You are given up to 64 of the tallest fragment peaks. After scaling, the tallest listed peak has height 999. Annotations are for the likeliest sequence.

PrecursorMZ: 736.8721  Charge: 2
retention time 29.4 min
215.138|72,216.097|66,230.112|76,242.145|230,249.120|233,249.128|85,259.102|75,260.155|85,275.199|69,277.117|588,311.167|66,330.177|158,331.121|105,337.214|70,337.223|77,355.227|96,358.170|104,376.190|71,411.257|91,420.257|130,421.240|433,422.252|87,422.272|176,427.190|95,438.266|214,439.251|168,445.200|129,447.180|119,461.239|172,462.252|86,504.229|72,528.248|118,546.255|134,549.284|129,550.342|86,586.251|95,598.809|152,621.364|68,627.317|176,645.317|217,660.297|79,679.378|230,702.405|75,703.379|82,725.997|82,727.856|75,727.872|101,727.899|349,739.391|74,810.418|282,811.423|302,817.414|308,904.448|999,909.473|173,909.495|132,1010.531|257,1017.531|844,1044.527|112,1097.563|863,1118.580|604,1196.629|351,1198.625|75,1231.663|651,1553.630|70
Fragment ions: 422.272 y3 +FKK, 550.342 y4 +Q, 679.378 y5 +E, 810.418 y6 +M, 909.495 y7 +V, 1010.531 y8 +T, 1097.563 y9 +S, 549.284 y9^2+, 1196.629 y10 +V, 277.117 b2 +EF, 376.190 b3 +V, 358.170 b3-H2O, 445.200 b4-H2O, 546.255 b5-H2O, 645.317 b6-H2O, 249.120 a2, 727.872 prec-H2O^2+
Leading candidate: EFVSTVMEQFKK
Estimated probability: 0.99
Alternative assignments: -
Elemental formula: C67H105N15O20S | Theoretical neutral mass: 1471.7381 Da | Matched intensity: 32% | Bonds covered: 8 of 11 | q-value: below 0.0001 | Precursor neutral mass: 1471.730 Da | Order not fixed by the main ion series: E1-F2, F10-K12
Apparently also in the isolation window: QLLTLSNELSQAR (2+, m/z 736.90): 817.414 y7, 904.448 y8, 1017.531 y9, 1118.580 y10, 1231.663 y11

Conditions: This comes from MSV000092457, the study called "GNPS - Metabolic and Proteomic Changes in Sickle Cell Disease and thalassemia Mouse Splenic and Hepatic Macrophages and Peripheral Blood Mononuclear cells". Sample: Mus musculus. Proteins were cut into peptides with trypsin. The instrument was timsTOF Pro 2.